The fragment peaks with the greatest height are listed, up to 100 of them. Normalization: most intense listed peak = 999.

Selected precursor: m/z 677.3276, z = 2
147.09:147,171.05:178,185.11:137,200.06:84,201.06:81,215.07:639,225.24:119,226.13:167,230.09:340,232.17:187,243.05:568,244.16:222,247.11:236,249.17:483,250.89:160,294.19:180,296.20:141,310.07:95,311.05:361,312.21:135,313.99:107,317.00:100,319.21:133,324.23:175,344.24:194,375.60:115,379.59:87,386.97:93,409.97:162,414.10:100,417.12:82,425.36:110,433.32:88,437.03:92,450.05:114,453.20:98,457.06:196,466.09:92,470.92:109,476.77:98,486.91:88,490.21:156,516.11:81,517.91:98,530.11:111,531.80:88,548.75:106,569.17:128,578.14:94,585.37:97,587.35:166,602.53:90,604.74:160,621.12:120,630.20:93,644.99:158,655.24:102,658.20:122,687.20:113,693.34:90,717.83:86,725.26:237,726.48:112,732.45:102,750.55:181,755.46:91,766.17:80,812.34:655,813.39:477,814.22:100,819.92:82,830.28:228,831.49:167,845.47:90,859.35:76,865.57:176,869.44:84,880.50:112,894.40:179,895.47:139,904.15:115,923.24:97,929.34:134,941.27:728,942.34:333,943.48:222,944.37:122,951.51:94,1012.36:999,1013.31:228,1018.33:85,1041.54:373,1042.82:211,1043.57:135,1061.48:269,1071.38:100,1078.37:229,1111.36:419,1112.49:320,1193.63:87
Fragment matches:
mz,ion
232.17,y2
319.21,y3
450.05,y4
578.14,y5
725.26,y6
812.34,y7
941.27,y8
1012.36,y9
1111.36,y10
243.05,b2
215.07,a2
942.34,y8 iso1
1013.31,y9 iso1
1112.49,y10 iso1
Candidate: EIVAESFQMSGR (very strong, 99%)
Modified residues: none; Monoisotopic mass: 1352.6395 Da; Precursor mass error: +0.9 ppm; Share of listed intensity explained: 31%; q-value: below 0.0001

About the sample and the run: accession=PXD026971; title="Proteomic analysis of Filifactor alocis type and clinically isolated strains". Sample from Filifactor alocis. Proteolytic enzyme: trypsin. Fragmentation by HCD; spectra measured on Orbitrap Fusion. Fragment tolerance: 0.5 m/z.